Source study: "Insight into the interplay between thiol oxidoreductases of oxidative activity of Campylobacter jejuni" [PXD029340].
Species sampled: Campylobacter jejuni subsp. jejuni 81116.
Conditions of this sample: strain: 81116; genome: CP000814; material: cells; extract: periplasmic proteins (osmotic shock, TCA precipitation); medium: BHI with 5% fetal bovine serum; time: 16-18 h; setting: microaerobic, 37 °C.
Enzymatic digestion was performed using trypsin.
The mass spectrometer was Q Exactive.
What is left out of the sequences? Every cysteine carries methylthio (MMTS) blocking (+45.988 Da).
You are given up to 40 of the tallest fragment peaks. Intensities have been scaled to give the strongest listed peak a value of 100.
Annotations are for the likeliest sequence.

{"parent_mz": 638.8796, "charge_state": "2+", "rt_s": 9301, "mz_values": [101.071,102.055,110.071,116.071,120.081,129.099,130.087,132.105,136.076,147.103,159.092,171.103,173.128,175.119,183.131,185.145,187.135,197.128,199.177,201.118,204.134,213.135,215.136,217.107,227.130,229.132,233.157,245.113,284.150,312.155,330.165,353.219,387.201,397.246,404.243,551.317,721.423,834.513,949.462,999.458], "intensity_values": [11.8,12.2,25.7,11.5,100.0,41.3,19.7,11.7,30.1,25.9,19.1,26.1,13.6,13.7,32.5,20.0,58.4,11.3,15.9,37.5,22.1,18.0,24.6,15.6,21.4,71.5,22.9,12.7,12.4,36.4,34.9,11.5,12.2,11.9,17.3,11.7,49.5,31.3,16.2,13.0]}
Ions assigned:
204.134 → y2
404.243 → y4
551.317 → y5
721.423 → y7
834.513 → y8
330.165 → b3
130.087 → y1-NH3
312.155 → b3-H2O
120.081 → Imm-F
Peptide call: LDTLIGLFSIGK
Match confidence: 0.98
PTMs: none
Formula: C60H101N13O17
Calculated monoisotopic mass: 1275.7438 Da
Mass error: +0.6 ppm
Intensity explained: 32%
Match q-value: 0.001
Neutral mass: 1275.745 Da
Order not fixed by the main ion series: L1-T3, G6-L7, S9-I10, G11-K12